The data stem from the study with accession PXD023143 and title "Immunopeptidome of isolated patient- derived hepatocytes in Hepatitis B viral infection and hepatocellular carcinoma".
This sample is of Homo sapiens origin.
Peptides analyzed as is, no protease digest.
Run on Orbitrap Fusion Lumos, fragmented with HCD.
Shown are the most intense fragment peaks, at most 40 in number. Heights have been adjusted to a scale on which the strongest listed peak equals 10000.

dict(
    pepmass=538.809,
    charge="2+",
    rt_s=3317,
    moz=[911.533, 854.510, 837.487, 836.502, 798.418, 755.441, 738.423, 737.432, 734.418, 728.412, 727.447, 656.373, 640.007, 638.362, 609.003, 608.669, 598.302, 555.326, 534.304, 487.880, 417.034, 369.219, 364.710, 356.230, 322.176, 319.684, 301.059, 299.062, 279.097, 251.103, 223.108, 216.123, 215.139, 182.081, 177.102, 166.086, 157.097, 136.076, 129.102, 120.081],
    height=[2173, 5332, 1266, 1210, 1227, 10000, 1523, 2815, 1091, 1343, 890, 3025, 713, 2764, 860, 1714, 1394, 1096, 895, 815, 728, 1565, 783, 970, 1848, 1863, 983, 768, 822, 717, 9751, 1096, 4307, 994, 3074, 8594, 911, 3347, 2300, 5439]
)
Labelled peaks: imm. F at 120.081; internal-VG-CO at 129.102; internal-VG at 157.097; y1 at 166.086; y2 at 223.108; b6-H2O(2+) at 319.684; y3 at 322.176; b3 at 356.230; b7-H2O(2+) at 369.219; b5 at 555.326; b6-H2O at 638.362; b6 at 656.373; a7 at 727.447; b7-H2O at 737.432; b7 at 755.441; b8-H2O at 836.502; b8-NH3 at 837.487; b8 at 854.510; b9 at 911.533
Best hit: KQVQATVVGF
How sure: confident, 99%
Formula: C49H81N13O14 | Explained intensity: 69% | Bond coverage: 6 of 9 | Protein match: Solute carrier family 41 member 2 (SLC41A2, Q96JW4) | Protein positions: 244-253 | Protein's organism: Homo sapiens | Observed mass: 1075.603 Da | Residues whose order the peaks leave open: K1-V3, Q4-A5